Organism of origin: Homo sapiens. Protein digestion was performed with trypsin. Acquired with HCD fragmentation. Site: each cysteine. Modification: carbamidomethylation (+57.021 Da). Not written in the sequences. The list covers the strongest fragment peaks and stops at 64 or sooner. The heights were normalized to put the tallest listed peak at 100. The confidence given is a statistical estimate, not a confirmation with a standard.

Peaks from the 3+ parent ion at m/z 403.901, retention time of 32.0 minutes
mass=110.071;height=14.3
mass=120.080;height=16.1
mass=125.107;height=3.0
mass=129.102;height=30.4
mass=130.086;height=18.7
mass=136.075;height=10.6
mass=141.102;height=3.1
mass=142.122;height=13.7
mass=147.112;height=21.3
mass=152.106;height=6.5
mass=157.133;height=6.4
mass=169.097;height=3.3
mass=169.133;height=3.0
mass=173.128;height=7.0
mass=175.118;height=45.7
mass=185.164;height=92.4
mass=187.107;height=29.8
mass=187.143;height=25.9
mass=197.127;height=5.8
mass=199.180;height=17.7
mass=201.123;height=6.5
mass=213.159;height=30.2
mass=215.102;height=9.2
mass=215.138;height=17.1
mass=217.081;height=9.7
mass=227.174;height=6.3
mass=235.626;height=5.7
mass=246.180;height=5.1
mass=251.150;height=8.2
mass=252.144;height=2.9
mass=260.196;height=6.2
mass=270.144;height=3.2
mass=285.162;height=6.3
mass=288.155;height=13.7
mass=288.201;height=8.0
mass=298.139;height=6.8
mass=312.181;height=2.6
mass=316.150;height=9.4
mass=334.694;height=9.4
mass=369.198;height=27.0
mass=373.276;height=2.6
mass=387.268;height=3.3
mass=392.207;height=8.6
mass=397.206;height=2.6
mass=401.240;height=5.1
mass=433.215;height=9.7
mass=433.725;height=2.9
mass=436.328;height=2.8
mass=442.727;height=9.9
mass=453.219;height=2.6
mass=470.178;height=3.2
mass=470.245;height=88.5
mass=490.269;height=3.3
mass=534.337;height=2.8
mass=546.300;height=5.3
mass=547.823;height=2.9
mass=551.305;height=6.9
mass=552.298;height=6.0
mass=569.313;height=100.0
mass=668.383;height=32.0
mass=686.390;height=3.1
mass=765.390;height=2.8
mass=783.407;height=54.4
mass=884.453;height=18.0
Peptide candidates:
1. VLLTN[Deamidated]VVTGHR: 99%
Chemical formula: C53H92N16O16 | Bond coverage: 8 of 10 | Organism: Homo sapiens
Marked peaks: 175.118 is y1; 369.198 is y3; 470.245 is y4; 235.626 is y4 2+; 569.313 is y5; 285.162 is y5 2+; 668.383 is y6; 334.694 is y6 2+; 783.407 is y7; 392.207 is y7 2+; 884.453 is y8; 442.727 is y8 2+; 213.159 is b2; 453.219 is y4-NH3; 551.305 is y5-H2O; 765.390 is y7-H2O; 433.725 is y8-H2O 2+; 490.269 is y9-H2O 2+; 185.164 is a2; 173.128 is internal VT-CO; 187.107 is internal N[Deamidated]V-CO; 187.143 is internal LT-CO; 197.127 is internal LT-H2O; 199.180 is internal LL-CO; 201.123 is internal VT; 215.102 is internal N[Deamidated]V; 215.138 is internal LT; 217.081 is internal TN[Deamidated]; 227.174 is internal LL; 298.139 is internal TN[Deamidated]V-H2O; 316.150 is internal TN[Deamidated]V; 110.071 is imm H